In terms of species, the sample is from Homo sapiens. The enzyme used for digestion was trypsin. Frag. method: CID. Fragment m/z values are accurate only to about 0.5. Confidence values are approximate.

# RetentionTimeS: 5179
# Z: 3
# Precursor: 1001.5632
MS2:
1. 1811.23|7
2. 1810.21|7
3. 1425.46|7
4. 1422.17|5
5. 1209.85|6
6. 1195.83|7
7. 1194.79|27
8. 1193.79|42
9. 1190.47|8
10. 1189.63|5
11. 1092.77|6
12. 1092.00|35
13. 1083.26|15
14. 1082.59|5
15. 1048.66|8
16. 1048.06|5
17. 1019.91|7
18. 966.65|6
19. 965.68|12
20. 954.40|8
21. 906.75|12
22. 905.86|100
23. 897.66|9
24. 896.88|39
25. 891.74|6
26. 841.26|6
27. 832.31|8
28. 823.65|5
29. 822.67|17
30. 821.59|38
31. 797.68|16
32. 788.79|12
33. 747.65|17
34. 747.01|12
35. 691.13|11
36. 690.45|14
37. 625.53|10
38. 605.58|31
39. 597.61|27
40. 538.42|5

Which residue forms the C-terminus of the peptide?
Lysine, i.e. K.

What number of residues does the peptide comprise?
Length: 20 residues.

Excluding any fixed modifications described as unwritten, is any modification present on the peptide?
Modified: yes (a TMTpro tag on the N-terminus, a TMTpro tag on K2 and a TMTpro tag on K20).

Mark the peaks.
538.42	y2 +SK[+304.2071]
625.53	y3 +S
821.59	y5 +PV
965.68	y7 +GS
1193.79	y9 +PM
597.61	y9++
1209.85	b5
605.58	b5++
690.45	b7++ +GL
797.68	b9++ +LT
841.26	b10++ +S
1810.21	b11 +E
905.86	b11++
954.40	b12++ +P
1019.91	b13++ +M
1048.06	b14++ +G
1092.00	b15++ +S
1189.63	b17++ +PV
891.74	y6-NH3
788.79	b9-H2O++
832.31	b10-H2O++
1082.59	b15-H2O++
747.01	b8++ or y12-H2O++
822.67	y5 isotope
966.65	y7 isotope
1194.79	y9 isotope
1811.23	b11 isotope

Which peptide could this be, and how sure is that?
[+304.2071]-EK[+304.2071]EVDGLLTSEPMGSPVSSK[+304.2071] 0.99